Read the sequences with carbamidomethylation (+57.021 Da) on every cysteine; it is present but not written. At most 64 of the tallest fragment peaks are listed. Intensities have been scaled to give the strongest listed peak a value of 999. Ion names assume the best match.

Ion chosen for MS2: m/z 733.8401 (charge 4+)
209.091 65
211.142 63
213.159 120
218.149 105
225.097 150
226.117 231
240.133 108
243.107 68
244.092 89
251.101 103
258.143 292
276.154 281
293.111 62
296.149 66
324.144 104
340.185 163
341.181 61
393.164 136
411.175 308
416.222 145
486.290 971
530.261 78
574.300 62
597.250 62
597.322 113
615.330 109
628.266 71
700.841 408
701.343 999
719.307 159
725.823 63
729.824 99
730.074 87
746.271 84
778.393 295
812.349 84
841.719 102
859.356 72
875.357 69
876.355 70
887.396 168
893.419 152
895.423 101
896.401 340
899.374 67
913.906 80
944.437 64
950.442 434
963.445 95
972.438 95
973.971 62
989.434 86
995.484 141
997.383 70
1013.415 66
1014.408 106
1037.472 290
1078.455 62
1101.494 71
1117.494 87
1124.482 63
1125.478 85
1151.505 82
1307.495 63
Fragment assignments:
y2 +EK	276.154
y4 +PI	486.290
y5 +E	615.330
y6 +Y	778.393
y7 +D	893.419
y8 +G	950.442
y9 +S	1037.472
y10 +N	1151.505
y16 2+	896.401
b3 +WSH	411.175
b4 +W	597.250
b6 +TN	812.349
b7 +S	899.374
b8 +N	1013.415
y2-H2O	258.143
y5-H2O	597.322
y16-H2O 2+	887.396
b3-H2O	393.164
b9-NH3	1124.482
internal PI	211.142
internal SH	225.097
internal QN	243.107
internal DQ	244.092
internal YE	293.111
internal HW-CO	296.149
internal HW	324.144
internal EPI	340.185
internal KPD	341.181
b9-NH3 isotope	1125.478
Putative IDs:
1. WSHWTNSNKPDKGDQNSGDYEPIEK (90%)
Formula: C127H182N36O45 | Calculated mass: 2931.3060 Da | Cleavages seen: 14 of 24 | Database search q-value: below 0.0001 | Observed mass: 2931.331 Da

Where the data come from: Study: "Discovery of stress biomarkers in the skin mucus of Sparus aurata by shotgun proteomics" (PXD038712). Sample from Sparus aurata. Proteins were digested with trypsin. MS used: Q Exactive.